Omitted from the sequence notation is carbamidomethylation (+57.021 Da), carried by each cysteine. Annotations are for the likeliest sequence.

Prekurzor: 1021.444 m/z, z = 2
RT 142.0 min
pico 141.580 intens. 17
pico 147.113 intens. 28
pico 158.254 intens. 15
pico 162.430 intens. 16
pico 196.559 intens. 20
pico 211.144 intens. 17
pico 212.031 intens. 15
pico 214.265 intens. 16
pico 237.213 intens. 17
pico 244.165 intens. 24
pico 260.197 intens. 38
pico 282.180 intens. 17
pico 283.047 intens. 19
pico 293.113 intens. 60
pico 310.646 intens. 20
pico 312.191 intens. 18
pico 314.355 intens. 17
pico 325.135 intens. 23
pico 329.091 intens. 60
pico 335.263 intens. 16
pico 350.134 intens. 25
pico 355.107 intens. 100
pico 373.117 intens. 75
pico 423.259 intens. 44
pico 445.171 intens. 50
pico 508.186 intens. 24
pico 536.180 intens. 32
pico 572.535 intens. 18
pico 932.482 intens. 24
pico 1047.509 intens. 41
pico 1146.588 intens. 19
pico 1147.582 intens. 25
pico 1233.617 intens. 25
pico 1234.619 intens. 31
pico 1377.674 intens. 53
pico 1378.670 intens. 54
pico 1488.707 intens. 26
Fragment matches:
| m/z | ion |
|---|---|
| 147.113 | y1+ |
| 260.197 | y2+ |
| 423.259 | y3+ |
| 932.482 | y7+ |
| 1047.509 | y8+ |
| 1146.588 | y9+ |
| 1233.617 | y10+ |
| 1377.674 | y12+ |
| 373.117 | b3+ |
| 536.180 | b4+ |
| 1488.707 | y13-H2O+ |
| 355.107 | b3-H2O+ |
| 508.186 | a4+ |
| 293.113 | internal YE |
| 350.134 | internal YEG |
| 1147.582 | y9+ iso1 |
| 1234.619 | y10+ iso1 |
| 1378.670 | y12+ iso1 |
Proposed peptides:
- (-17.03)-QTCYEGSSVDSFQFYLK (0.99)
Chemical formula: C92H128N20O31S
Monoisotopic mass: 2040.8775 Da
Explained intensity: 64%
From protein: Histamine N-methyltransferase (hnmt, A0A671XNE4)
Protein's organism: Sparus aurata

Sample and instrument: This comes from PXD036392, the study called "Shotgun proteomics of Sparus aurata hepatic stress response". Source organism: Sparus aurata. Sample conditions: material: liver; trial: net handling; time: 45 days. Proteolysis: trypsin. Instrument = Q Exactive.